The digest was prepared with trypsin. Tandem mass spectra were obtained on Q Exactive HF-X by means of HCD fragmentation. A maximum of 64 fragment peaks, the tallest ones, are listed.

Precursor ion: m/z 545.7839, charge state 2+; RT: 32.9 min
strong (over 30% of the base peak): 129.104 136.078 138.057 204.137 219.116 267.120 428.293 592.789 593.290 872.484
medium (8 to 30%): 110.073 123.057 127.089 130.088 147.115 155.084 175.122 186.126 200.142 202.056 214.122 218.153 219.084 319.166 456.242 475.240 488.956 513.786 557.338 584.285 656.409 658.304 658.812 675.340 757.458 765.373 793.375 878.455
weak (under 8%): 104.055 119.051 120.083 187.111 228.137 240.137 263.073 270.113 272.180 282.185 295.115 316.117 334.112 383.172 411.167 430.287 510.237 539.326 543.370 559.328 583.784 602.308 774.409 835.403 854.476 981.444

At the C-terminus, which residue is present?
K, lysine.

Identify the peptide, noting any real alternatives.
AM[Oxidation]DTVEPLAK
Confidence: firm
Other candidates: nothing close

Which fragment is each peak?
y1 = 147.12; y2 = 218.15; y4 = 428.29; y5 = 557.34; y6 = 656.41; y7 = 757.46; y8 = 872.48; b2 = 219.08; b3 = 334.11; y1-H2O = 129.10; y1-NH3 = 130.09; y2-H2O = 200.14; y5-H2O = 539.33; y8-H2O = 854.48; b2-CH4SO = 155.08; b3-CH4SO = 270.11; parent-CH4SO 2+ = 513.79; immonium M = 104.06